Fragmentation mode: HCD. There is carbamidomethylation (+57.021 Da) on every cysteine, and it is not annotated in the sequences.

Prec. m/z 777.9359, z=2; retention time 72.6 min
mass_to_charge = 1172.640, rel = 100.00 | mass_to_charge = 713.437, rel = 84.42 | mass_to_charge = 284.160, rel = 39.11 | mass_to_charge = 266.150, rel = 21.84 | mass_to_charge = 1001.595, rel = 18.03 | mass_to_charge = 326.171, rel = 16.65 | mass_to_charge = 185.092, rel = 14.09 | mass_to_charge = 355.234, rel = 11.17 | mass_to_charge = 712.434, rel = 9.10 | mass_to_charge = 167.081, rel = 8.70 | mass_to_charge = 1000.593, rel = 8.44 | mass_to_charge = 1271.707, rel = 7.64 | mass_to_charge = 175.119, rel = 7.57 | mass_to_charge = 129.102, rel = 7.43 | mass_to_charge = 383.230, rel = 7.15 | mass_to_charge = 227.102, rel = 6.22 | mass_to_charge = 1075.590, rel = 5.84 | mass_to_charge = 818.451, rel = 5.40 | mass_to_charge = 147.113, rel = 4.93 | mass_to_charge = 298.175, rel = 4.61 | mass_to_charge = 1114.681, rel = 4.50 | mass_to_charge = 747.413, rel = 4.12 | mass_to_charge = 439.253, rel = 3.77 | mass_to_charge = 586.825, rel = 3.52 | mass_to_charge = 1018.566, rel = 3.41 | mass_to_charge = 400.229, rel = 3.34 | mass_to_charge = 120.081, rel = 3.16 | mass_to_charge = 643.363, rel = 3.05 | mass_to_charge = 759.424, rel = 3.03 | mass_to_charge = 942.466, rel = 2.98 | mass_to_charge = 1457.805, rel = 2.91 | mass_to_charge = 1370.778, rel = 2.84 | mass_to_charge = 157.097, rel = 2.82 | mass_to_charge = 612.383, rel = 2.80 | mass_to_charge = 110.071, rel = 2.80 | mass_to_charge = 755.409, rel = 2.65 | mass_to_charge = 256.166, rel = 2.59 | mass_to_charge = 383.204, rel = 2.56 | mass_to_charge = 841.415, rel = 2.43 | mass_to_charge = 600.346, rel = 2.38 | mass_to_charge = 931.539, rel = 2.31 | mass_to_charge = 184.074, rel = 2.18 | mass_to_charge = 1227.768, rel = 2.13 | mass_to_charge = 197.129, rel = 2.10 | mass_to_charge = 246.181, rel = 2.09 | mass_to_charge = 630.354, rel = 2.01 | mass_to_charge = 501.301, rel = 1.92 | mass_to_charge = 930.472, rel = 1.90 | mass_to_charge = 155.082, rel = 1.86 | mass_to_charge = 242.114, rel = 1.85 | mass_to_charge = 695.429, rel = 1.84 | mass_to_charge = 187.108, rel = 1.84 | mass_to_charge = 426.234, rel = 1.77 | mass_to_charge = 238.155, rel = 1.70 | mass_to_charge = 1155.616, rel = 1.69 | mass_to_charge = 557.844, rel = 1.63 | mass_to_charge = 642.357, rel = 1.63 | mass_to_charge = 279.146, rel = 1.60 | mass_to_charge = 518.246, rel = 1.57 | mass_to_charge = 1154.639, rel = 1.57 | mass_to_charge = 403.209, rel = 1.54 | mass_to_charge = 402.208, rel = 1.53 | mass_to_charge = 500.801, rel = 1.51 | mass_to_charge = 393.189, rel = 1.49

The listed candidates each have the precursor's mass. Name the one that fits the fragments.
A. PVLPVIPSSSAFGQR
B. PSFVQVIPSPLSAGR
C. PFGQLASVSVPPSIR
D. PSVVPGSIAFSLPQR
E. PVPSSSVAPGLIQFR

Pick D, PSVVPGSIAFSLPQR.

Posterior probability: 0.99
Peaks accounted for:
175.119  y1 +R
400.229  y3 +PQ
600.346  y5 +SL
747.413  y6 +F
818.451  y7 +A
931.539  y8 +I
1018.566  y9 +S
1075.590  y10 +G
1172.640  y11 +P
586.825  y11 2+
1271.707  y12 +V
1370.778  y13 +V
1457.805  y14 +S
185.092  b2 +PS
284.160  b3 +V
383.230  b4 +V
383.204  y3-NH3
1154.639  y11-H2O
1155.616  y11-NH3
167.081  b2-H2O
266.150  b3-H2O
157.097  a2
256.166  a3
355.234  a4
155.082  internal PG
187.108  internal SV
197.129  internal VP
242.114  internal PGS
298.175  internal SLP
426.234  internal SLPQ
120.081  imm. F